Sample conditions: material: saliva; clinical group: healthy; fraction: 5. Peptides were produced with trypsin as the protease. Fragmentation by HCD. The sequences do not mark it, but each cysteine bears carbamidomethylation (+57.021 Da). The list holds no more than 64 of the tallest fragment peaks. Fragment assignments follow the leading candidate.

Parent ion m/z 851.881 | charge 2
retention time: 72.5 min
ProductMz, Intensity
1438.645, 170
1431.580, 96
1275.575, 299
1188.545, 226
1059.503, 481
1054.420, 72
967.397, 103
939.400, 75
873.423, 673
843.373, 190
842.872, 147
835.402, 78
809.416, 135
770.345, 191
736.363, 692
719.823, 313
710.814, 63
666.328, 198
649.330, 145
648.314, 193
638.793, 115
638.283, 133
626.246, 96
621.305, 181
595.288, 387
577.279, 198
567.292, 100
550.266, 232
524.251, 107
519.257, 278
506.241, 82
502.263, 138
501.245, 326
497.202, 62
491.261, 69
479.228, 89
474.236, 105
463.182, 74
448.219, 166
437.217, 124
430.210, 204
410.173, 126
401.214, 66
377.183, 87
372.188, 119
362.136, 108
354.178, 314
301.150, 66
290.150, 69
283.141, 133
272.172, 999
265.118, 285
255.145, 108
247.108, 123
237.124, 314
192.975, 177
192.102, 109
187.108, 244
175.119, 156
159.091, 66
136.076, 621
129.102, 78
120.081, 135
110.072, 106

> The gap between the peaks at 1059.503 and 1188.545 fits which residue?
The interval measures 129.042 and matches glutamate (E), residue mass 129.043.

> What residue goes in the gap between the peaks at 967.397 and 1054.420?
Taking the difference yields 87.023, in agreement with serine (S), residue mass 87.032.

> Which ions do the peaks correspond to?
[(175.119, "y1"), (272.172, "y2"), (401.214, "y3"), (502.263, "y4"), (649.330, "y5"), (736.363, "y6"), (873.423, "y7"), (437.217, "y7^2"), (1059.503, "y8"), (1188.545, "y9"), (1275.575, "y10"), (1438.645, "y11"), (719.823, "y11^2"), (770.345, "y12^2"), (265.118, "b2"), (967.397, "b7"), (1054.420, "b8"), (1431.580, "b11"), (255.145, "y2-NH3"), (710.814, "y11-H2O^2"), (247.108, "b2-H2O"), (410.173, "b3-H2O"), (497.202, "b4-H2O"), (626.246, "b5-H2O"), (237.124, "a2"), (939.400, "a7"), (842.872, "precursor-H2O^2"), (843.373, "precursor-NH3^2"), (110.072, "immonium H"), (120.081, "immonium F"), (136.076, "immonium Y"), (159.091, "immonium W")]

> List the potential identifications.
YTYSEWHSFTQ(deam)PR (prob. 99%)